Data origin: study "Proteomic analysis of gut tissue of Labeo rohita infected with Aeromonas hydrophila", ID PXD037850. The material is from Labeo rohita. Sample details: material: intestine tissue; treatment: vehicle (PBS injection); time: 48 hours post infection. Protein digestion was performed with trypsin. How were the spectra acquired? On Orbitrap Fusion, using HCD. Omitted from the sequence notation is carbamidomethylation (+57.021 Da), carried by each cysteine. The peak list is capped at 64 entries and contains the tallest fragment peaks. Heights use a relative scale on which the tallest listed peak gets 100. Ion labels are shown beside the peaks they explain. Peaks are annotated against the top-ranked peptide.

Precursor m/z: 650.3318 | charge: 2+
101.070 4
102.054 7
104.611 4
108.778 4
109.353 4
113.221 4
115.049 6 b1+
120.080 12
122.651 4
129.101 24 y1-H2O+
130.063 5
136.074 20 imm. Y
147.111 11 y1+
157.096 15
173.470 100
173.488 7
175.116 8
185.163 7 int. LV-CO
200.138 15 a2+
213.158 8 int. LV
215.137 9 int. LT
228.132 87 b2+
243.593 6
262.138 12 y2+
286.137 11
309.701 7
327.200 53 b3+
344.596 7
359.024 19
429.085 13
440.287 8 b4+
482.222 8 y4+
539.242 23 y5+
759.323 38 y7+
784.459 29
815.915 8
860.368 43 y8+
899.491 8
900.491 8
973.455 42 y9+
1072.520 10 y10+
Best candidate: (carb)-ALVLTGYGGYDK (prob. 85%)
Elemental formula: C59H90N14O19; Calculated monoisotopic mass: 1298.6507 Da; Precursor error: -1.2 ppm; Intensity explained: 59%; Protein's organism: Labeo rohita; Precursor neutral mass: 1298.649 Da; Order not fixed by the main ion series: G6-Y7, G9-Y10